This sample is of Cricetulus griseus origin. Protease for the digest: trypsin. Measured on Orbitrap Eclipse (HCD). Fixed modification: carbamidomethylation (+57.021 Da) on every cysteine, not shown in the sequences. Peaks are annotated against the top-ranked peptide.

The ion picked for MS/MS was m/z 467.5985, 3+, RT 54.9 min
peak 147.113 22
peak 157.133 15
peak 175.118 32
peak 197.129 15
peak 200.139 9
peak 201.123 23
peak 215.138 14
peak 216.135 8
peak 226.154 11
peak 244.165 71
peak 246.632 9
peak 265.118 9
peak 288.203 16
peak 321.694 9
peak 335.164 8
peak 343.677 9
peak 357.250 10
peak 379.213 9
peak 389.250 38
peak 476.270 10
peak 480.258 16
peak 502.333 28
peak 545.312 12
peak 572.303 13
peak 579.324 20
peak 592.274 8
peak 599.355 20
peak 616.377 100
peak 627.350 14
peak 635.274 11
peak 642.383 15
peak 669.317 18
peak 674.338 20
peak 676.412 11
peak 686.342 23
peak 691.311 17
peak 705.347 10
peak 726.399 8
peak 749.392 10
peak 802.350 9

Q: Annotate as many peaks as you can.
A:
- 175.118: y1
- 288.203: y2
- 389.250: y3
- 502.333: y4
- 616.377: y5
- 216.135: b2
- 572.303: b5
- 686.342: b6
- 343.677: b6^2+
- 599.355: y5-NH3
- 669.317: b6-NH3
- 335.164: b6-NH3^2+
- 197.129: int(IT-H2O)
- 215.138: int(IT)

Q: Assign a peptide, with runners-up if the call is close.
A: SKDLQNVNITLR, probability 99%

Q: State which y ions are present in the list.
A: y1, y2, y3, y4 and y5.

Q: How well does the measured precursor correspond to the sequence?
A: The theoretical value, m/z 467.6001, yields a relative error of -3.3 ppm.